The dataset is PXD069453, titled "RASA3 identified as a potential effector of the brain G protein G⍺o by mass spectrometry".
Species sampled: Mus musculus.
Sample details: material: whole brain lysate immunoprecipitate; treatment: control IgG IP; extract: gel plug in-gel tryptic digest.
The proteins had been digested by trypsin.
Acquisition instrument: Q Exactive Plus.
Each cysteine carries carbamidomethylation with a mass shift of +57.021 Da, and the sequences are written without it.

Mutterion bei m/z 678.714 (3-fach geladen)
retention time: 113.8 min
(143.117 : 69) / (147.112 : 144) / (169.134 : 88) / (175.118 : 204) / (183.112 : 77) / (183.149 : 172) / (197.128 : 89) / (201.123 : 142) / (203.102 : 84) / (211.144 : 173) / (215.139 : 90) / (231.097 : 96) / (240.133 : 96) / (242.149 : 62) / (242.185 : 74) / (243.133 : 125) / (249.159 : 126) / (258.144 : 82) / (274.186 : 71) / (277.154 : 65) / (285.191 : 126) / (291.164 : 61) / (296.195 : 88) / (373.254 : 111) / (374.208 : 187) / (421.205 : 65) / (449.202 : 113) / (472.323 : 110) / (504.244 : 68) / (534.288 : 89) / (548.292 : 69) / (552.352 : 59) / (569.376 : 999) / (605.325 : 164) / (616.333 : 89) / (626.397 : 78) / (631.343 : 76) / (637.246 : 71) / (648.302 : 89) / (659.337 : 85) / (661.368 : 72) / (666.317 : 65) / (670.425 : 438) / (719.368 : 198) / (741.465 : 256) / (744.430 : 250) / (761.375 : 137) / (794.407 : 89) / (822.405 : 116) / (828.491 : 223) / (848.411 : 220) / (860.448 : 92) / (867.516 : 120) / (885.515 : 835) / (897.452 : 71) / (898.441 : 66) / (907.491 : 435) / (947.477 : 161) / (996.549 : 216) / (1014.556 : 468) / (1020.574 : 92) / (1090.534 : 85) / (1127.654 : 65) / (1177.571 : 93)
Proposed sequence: IKEYPLYIEGSATPVVVR
P(correct): 0.99
Competing matches: none in contention
Elemental formula: C95H152N22O27; Source protein: FERM domain-containing protein 4A (Frmd4a, Q8BIE6); Protein positions: 816-833
What each peak is:
175.118  y1
274.186  y2
373.254  y3
472.323  y4
569.376  y5
285.191  y5++
670.425  y6
741.465  y7
828.491  y8
885.515  y9
1014.556  y10
242.185  b2
534.288  b4
631.343  b5
744.430  b6
907.491  b7
1020.574  b8
552.352  y5-NH3
996.549  y10-H2O
169.134  int(PV-CO)
183.149  int(PL-CO)
197.128  int(PV)
211.144  int(PL)
215.139  int(IE-CO)
243.133  int(IE)
249.159  int(LY-CO)
277.154  int(LY)
296.195  int(PVV)
374.208  int(YPL)
421.205  int(KEY)
616.333  int(PLYIE)
Likely interfering peptide: EKGADFLVTEVENGGSLGSK/3 at m/z 679.67, with y1 147.112, b2 258.144, y3 291.164, y7 605.325, b6 648.302, y8 719.368, y9 848.411, b8 860.448, y10 947.477, b10 1090.534, y12 1177.571